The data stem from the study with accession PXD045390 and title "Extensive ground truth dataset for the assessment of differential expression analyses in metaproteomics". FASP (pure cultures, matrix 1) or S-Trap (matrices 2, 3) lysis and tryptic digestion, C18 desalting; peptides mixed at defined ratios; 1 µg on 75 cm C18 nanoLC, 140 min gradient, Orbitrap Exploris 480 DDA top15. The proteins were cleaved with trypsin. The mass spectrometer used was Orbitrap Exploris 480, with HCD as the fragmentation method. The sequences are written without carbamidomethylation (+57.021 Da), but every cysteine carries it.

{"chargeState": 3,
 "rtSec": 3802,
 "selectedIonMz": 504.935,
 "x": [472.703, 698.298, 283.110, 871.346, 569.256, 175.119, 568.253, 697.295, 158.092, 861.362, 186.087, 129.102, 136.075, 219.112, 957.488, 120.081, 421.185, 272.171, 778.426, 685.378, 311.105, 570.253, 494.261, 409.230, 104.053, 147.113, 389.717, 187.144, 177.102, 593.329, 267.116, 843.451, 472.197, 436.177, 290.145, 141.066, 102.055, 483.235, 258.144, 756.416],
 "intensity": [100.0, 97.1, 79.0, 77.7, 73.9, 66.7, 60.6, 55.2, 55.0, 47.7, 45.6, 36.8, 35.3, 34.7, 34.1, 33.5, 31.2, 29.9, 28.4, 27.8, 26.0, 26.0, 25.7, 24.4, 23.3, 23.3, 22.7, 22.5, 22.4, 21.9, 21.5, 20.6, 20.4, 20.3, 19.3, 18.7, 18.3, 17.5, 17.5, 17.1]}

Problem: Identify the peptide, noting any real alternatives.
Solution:
1) NAGVTLNSAYLHPR	99%

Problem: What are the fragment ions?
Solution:
175.12  y1
158.09  a2
186.09  b2
136.08  immonium Y
957.49  y8
272.17  y2
685.38  y5
409.23  y3
843.45  y7
258.14  int GVT
756.42  y6

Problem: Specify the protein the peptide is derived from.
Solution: Dehydrogenase/oxidoreductase (RL1829, Q1MI86, Rhizobium johnstonii), residues 372 to 385; number of other genes with the same peptide: 18.

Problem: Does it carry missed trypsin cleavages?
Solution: No missed sites.